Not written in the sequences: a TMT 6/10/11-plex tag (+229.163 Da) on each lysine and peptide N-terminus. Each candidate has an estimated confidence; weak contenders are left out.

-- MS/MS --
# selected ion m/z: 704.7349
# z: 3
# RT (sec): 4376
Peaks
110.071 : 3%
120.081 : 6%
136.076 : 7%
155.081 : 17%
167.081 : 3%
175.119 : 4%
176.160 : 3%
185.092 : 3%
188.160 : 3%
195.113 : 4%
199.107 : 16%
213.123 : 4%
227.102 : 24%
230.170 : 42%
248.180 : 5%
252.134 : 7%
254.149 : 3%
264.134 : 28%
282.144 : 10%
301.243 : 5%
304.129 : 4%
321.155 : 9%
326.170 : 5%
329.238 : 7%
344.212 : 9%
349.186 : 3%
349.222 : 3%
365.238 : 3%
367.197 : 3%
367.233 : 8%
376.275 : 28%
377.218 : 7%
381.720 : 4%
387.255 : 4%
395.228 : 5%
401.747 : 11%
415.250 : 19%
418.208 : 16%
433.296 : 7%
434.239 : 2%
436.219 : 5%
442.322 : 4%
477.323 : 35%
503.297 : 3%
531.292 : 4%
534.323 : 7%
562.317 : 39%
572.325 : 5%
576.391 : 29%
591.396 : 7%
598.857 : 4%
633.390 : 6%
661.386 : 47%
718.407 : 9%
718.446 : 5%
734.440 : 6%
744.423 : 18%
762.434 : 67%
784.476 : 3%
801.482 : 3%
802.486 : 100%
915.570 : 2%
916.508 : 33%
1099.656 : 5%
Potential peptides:
1) NAFVTPGPPSIPEVTK | 99%
Molecular formula: C92[13C]8H160N20[15N]2O27; Monoisotopic mass: 2111.2032 Da; Mass error: -9.6 ppm; Bonds covered: 12 of 15; From protein: Titin (TTN, A0A5F5PKC5); Residues: 27951-27966; Species: Equus caballus; Order taken from the database: P6-G7, P9-S10, P12-E13
Assigned peaks: 376.275: y1 | 477.323: y2 | 576.391: y3 | 802.486: y5 | 401.747: y5^2 | 915.570: y6 | 1099.656: y8 | 598.857: y9^2 | 344.212: b1 | 415.250: b2 | 562.317: b3 | 661.386: b4 | 762.434: b5 | 916.508: b7 | 784.476: y5-H2O | 744.423: b5-H2O | 387.255: a2 | 534.323: a3 | 633.390: a4 | 734.440: a5 | 155.081: internal PG | 167.081: internal PS-H2O | 185.092: internal PS | 195.113: internal PP | 199.107: internal TP | 227.102: internal PE | 252.134: internal PGP | 264.134: internal PPS-H2O | 282.144: internal PPS | 326.170: internal PEV | 349.186: internal PGPP | 395.228: internal PPSI | 436.219: internal PGPPS | 120.081: Imm-F | 230.170: cleaved tag

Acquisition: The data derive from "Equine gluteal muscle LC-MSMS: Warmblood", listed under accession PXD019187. The sample is from Equus caballus. The sample: strain: Warmblood; material: gluteus medius muscle; mixed groups: myofibrillar myopathy and control horses in one TMT10 set; extract: RIPA buffer protein extract, tryptic peptides. Digestion: trypsin. The mass spectrometer used for acquisition was Q Exactive HF.